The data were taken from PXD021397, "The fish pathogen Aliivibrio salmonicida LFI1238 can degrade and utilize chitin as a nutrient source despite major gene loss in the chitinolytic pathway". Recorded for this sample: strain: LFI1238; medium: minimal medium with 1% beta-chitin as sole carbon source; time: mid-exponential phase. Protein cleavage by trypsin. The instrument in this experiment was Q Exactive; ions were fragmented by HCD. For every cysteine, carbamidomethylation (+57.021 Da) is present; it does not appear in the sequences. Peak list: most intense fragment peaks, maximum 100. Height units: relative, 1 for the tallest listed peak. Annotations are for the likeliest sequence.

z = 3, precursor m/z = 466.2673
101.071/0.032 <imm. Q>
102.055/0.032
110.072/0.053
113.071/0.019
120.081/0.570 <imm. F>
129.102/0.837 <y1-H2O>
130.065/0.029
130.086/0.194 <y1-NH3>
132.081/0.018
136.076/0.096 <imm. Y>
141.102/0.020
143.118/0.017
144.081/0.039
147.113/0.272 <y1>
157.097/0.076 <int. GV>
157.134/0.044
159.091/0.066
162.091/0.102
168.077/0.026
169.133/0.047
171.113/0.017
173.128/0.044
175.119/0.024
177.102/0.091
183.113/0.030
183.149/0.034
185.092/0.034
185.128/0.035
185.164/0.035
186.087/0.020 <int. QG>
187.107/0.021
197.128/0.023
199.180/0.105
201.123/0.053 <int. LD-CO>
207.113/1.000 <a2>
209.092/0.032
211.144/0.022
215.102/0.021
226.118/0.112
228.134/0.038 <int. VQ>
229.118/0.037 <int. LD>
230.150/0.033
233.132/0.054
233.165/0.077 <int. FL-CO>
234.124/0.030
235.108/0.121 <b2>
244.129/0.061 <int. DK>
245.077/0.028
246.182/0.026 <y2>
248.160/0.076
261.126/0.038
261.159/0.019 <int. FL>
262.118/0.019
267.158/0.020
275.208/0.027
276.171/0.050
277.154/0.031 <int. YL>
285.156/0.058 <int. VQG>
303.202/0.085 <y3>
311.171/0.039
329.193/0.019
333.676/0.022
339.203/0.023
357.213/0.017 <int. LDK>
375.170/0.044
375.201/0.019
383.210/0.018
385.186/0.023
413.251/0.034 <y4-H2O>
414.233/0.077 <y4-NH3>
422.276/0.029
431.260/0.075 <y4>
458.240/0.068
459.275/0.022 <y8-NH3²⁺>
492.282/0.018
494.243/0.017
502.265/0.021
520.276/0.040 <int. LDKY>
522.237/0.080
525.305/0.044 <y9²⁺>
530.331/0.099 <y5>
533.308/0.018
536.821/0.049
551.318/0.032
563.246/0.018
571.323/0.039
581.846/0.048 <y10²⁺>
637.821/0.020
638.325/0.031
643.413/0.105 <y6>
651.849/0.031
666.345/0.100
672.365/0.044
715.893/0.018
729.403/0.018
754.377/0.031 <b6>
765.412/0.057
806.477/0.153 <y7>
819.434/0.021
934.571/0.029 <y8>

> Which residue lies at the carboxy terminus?
Lysine, i.e. K.

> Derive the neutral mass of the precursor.
Computed: 1395.780 Da. Method: (m/z − 1.00728) × 3.

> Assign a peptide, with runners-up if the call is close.
SFLDKYLVQGVK
How sure: 99%
Likely also present: M(+15.99)INFLVDEFKK, charge 3, m/z 467.25; its peaks: 261.126 -> b2 | 275.208 -> y2 | 375.170 -> b3 | 422.276 -> y3 | 522.237 -> b4 | 551.318 -> y4 | 666.345 -> y5 | 765.412 -> y6